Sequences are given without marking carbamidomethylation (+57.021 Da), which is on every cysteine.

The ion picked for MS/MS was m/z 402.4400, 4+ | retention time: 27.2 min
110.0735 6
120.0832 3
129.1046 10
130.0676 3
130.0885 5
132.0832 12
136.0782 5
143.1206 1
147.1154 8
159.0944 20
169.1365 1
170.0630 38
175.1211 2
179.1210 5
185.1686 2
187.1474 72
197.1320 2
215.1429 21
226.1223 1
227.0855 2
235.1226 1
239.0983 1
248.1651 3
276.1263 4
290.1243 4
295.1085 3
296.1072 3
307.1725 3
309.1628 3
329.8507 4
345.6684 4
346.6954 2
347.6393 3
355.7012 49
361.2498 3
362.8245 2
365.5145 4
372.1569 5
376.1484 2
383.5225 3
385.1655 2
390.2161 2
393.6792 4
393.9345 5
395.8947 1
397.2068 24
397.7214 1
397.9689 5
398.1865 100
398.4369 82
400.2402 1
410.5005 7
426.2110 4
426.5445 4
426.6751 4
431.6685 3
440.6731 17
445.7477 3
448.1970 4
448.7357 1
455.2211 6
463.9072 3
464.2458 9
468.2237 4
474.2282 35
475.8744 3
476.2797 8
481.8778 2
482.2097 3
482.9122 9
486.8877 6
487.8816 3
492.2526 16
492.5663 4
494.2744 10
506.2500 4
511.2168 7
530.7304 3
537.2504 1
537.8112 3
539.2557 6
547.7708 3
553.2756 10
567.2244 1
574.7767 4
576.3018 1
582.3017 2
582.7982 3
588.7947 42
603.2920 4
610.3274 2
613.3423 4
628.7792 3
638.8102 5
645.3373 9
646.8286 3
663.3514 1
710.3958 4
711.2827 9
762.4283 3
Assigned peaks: precursor-NH3^4 = 398.1865; precursor-NH3^4 isotope = 398.4369; y6^2 = 355.7012; y14^3 = 474.2282; immonium W = 159.0944; y1-H2O = 129.1046; y4 = 476.2797; y1 = 147.1154; y13^3 = 455.2211; immonium H = 110.0735; y1-NH3 = 130.0885; y12^2 = 638.8102; y5 = 613.3423; y9^2 = 506.2500; y6 = 710.3958; y11^2 = 603.2920; y12^3 isotope = 426.5445; y12^3 = 426.2110; y10^2 = 574.7767; y5^2 = 307.1725; y3 = 361.2498; y10^3 = 383.5225; y2 = 248.1651; y6-H2O^2 = 346.6954; y8^2 = 448.7357
ID: WGSAGHDGEPHDLTK (99%)
PTMs: none | Precursor error: +8.5 ppm | From protein: Arf-GAP with SH3 domain, ANK repeat and PH domain-containing protein 3 (ASAP3, Q8TDY4) | Taxon: Homo sapiens | Neutral mass: 1605.731 Da

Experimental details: In terms of species, the sample is from Homo sapiens. Fragmentation | HCD.